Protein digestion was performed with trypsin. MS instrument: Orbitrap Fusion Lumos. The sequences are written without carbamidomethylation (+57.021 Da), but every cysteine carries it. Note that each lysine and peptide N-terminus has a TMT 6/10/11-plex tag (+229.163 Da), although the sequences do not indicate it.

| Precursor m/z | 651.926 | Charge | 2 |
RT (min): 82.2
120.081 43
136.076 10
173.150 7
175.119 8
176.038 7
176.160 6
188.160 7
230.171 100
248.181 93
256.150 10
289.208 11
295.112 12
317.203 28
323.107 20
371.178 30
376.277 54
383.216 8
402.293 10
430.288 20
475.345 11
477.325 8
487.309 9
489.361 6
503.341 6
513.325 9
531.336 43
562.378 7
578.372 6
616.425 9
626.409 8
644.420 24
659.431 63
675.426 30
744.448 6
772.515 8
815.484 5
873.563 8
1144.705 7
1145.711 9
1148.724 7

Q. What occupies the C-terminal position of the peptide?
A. Residue: lysine (K).

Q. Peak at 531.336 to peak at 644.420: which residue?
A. Gap 113.084: leucine or isoleucine (L/I), residue mass 113.084.

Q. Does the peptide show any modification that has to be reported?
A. No modification to report.

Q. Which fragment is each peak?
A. 376.277 y1 +K; 475.345 y2 +V; 562.378 y3 +S; 659.431 y4 +P; 772.515 y5 +L; 873.563 y6 +T; 317.203 b1 +S; 430.288 b2 +I; 531.336 b3 +T; 644.420 b4 +L; 513.325 b3-H2O; 626.409 b4-H2O; 289.208 a1; 402.293 a2; 503.341 a3; 616.425 a4; 230.171 whole tag

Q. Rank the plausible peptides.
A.
1. SITLPSVK, 0.99

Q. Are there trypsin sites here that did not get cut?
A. Missed cleavages: none.